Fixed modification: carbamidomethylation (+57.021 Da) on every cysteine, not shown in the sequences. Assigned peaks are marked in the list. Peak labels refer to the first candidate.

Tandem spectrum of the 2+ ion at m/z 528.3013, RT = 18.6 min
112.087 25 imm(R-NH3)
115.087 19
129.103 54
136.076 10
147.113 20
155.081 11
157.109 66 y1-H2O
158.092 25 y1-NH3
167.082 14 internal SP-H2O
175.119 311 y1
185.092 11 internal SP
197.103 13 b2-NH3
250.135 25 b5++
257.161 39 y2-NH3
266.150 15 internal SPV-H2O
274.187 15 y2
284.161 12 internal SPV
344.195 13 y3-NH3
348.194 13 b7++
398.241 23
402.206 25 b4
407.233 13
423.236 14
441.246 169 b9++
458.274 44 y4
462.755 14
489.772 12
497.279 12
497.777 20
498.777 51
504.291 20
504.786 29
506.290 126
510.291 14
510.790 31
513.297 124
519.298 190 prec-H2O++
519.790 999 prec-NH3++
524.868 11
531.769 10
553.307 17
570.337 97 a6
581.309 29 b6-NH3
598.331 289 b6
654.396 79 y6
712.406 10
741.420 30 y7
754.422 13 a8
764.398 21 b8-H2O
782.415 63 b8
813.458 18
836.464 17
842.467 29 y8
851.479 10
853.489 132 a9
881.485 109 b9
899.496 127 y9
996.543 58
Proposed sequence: RGTSPVPSVR
Conf.: near certain
Modified residues: none
Calculated monoisotopic mass: 1054.5883 Da
Share of listed intensity explained: 80%

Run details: Conditions of this sample: run type: standard. MS/MS fragmentation: HCD. Sample: chemically synthesised peptides.